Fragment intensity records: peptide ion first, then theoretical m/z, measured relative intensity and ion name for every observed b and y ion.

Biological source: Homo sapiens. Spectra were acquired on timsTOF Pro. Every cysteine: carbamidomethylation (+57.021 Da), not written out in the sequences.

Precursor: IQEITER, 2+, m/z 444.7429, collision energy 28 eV
	304.162  16 "y2"
	371.193  43 "b3"
	405.209  86 "y3"
	518.293  41 "y4"
	647.336  100 "y5"
	775.394  29 "y6"

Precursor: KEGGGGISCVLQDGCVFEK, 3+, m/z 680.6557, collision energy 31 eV
	258.145  59 "b2"
	423.224  61 "y3"
	473.227  53 "b10++"
	486.231  95 "b6"
	522.292  100 "y4"
	548.261  94 "y9++"
	593.798  80 "b12++"
	599.315  55 "b7"
	651.311  64 "b13++"
	682.323  54 "y5"
	686.347  55 "b8"
	739.344  38 "y6"
	809.372  36 "b16++"
	846.377  45 "b9"
	854.371  14 "y7"
	945.446  65 "b10"
	947.427  45 "b18++"
	982.430  60 "y8"
	1095.514  45 "y9"

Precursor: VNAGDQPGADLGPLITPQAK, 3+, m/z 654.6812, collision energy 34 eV
	434.269  66 "y8++"
	443.261  45 "y4"
	544.309  36 "y5"
	585.263  44 "b6"
	657.393  59 "y6"
	689.390  50 "y14++"
	739.337  34 "b8"
	753.420  31 "y15++"
	770.477  46 "y7"
	810.374  13 "b9"
	867.530  5 "y8"
	924.551  44 "y9"
	925.401  30 "b10"
	1037.635  100 "y10"
	1038.485  43 "b11"
	1280.721  41 "y13"

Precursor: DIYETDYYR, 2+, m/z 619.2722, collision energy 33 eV
	338.182  33 "y2"
	501.246  100 "y3"
	616.273  82 "y4"
	717.320  50 "y5"
	846.363  62 "y6"
	1009.426  78 "y7"

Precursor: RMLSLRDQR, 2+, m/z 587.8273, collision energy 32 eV
	288.149  26 "b2"
	303.178  66 "y2"
	401.233  41 "b3"
	488.265  42 "b4"
	687.390  71 "y5"
	774.422  100 "y6"
	872.477  48 "b7"
	887.506  41 "y7"

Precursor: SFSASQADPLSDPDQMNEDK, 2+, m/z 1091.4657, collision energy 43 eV
	608.267  53 "b6"
	636.266  64 "y5"
	679.305  50 "b7"
	764.324  100 "y6"
	794.332  39 "b8"
	976.404  21 "y8"
	1091.431  28 "y9"
	1178.463  44 "y10"
	1206.527  50 "b12"
	1388.600  39 "y12"
	1503.627  80 "y13"
	1574.664  25 "y14"
	1702.722  41 "y15"